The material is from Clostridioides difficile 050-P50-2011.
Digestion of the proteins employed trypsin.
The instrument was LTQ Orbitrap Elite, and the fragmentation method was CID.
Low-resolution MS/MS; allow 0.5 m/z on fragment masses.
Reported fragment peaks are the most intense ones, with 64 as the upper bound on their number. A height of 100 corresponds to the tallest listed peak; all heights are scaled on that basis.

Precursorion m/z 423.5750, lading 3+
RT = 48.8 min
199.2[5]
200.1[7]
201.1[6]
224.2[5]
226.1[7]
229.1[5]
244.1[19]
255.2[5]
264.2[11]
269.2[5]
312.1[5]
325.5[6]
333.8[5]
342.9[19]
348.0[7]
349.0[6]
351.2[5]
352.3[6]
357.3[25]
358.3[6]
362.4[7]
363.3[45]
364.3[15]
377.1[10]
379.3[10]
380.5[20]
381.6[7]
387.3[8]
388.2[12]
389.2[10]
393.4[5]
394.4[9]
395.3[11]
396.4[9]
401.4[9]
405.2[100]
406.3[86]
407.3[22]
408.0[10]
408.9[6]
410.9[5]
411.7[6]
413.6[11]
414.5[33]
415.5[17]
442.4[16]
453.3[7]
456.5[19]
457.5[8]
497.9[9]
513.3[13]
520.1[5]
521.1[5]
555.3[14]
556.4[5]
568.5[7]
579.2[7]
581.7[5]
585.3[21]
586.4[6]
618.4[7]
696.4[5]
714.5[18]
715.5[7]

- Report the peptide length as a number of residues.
  Its length is 11 residues.

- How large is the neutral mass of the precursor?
  It is 1267.703 Da, since (m/z − 1.00728) × 3 gives that value.

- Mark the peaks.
  357.3 -> y3; 456.5 -> y4; 585.3 -> y5; 714.5 -> y6; 414.5 -> y7++; 442.4 -> b4; 555.3 -> b5; 342.9 -> b6++; 405.2 -> y7-H2O++; 244.1 -> y2 or b2; 513.3 -> y9++ or b9++; 358.3 -> y3 iso1; 457.5 -> y4 iso1; 556.4 -> b5 iso1; 586.4 -> y5 iso1; 715.5 -> y6 iso1

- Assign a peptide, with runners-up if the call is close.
  DKPTIEEVLPK (confident)

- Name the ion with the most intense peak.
  The ion y7-H2O++ gives the peak at m/z 405.2; it corresponds to the last 7 residues (IEEVLPK), charge 2+ after loss of water.

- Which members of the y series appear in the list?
  y3, y4, y5, y6 and y7.

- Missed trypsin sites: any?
  No.